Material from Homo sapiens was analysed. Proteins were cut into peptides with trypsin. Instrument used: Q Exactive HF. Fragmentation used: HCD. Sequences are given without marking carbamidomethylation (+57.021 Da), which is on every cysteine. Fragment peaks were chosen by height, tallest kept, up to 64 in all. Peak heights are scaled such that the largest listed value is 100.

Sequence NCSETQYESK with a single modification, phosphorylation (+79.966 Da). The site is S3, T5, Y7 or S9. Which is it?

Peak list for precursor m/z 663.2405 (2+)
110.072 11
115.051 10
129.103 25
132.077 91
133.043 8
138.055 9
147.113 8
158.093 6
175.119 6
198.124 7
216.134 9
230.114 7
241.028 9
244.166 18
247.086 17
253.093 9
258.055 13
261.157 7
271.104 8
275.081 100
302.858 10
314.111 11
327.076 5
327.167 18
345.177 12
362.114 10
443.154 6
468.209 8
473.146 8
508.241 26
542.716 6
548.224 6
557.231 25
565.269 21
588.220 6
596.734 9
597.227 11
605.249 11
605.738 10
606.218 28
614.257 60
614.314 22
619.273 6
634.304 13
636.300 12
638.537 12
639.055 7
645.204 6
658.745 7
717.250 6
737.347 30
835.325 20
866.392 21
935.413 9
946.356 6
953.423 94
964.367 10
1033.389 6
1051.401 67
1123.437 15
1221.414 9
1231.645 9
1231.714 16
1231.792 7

Answer: S9 (NCSETQYES(+79.97)K). S9 fits y2 at 314.111 and y3 at 443.154; the alternative, Y7, fails to. Judged by y2 at 314.111 and y3 at 443.154, the fit is to S9 and not to T5. Checked against y2 at 314.111, b3 at 362.114 and y6 at 835.325: S9 fits, no fit for S3.

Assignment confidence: 0.99
Ion assignments: 129.10: y1-H2O, 133.04: imm. C(cam), 147.11: y1, 216.13: y2-H3PO4, 230.11: int TQ, 247.09: a2, 258.06: b2-NH3, 275.08: b2, 314.11: y2, 345.18: y3-H3PO4, 362.11: b3, 443.15: y3, 473.15: b4-H2O, 508.24: y4-H3PO4, 557.23: y9-H3PO4++, 606.22: y4, 614.26: precursor-H3PO4++, 636.30: y5-H3PO4, 717.25: y5-NH3, 737.35: y6-H3PO4, 835.33: y6, 866.39: y7-H3PO4, 946.36: y7-H2O, 953.42: y8-H3PO4, 964.37: y7, 1033.39: y8-H2O, 1051.40: y8